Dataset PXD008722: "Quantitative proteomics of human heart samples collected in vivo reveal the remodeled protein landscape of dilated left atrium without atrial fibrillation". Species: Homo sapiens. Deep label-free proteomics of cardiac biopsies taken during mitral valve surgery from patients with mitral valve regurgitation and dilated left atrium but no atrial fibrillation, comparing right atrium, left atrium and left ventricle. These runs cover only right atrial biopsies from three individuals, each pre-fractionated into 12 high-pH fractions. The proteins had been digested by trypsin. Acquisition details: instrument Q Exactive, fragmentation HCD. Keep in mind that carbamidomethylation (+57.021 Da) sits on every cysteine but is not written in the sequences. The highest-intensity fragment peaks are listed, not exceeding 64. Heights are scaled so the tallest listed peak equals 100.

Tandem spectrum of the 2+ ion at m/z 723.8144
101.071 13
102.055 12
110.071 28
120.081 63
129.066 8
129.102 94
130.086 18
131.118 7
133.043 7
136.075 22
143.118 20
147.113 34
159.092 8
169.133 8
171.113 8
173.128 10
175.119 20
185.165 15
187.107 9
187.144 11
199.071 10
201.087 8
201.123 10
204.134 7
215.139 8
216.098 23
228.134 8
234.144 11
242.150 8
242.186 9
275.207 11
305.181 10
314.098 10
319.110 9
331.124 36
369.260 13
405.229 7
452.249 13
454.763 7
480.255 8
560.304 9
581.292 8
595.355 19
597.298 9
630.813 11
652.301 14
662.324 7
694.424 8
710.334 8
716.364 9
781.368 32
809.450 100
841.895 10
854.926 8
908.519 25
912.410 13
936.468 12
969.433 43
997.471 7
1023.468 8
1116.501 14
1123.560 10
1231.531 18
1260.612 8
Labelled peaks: 102.055 [immonium E], 120.081 [immonium F], 129.102 [y1-H2O], 130.086 [y1-NH3], 147.113 [y1], 199.071 [b2-NH3], 216.098 [b2], 234.144 [y2], 305.181 [y3], 314.098 [b3-NH3], 331.124 [b3], 452.249 [y4], 581.292 [y5], 710.334 [y6], 781.368 [y7], 912.410 [y8], 969.433 [y9], 1116.501 [y10], 1231.531 [y11]
Peptide: TNDFGMAEEFASK - 99%
PTMs: none; Elemental formula: C62H91N15O23S; Calculated mass: 1445.6133 Da; Precursor mass error: +0.7 ppm; Protein: Protein TANC1 (TANC1, Q9C0D5); Location: 1349-1361; Species: Homo sapiens; Observed mass: 1445.614 Da